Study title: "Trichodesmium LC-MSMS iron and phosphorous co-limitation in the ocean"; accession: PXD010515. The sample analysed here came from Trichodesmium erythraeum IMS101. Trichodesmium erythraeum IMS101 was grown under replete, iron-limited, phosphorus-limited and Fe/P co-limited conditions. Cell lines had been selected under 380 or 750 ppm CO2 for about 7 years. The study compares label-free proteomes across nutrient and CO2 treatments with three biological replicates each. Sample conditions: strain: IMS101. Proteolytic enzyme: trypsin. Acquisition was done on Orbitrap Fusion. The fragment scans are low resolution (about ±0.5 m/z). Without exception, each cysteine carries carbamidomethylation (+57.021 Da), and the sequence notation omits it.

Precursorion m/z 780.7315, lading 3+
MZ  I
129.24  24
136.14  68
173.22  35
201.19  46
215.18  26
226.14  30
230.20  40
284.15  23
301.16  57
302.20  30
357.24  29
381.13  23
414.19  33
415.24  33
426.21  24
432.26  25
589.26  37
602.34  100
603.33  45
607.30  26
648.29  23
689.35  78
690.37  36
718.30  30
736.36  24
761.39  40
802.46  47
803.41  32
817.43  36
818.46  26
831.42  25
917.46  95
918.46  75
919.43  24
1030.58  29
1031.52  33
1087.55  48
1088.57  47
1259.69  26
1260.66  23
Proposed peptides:
- EISNYQLEYLGIDISPQMVK - strong
Share of listed intensity explained: 50%
Cleavages seen: 7 of 19
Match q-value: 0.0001
Measured neutral mass: 2339.173 Da
Order not fixed by the main ion series: E1-Y5, Q6-L10, P16-K20
Peak assignments: 136.14 is immonium Y; 215.18 is a2; 226.14 is b2-NH3; 426.21 is b4-H2O; 589.26 is b5-H2O; 602.34 is y5; 603.33 is y5+i; 607.30 is b5; 689.35 is y6; 690.37 is y6+i; 718.30 is b6-NH3; 802.46 is y7; 817.43 is b14-H2O²⁺; 831.42 is b7-NH3; 917.46 is y8; 1030.58 is y9; 1087.55 is y10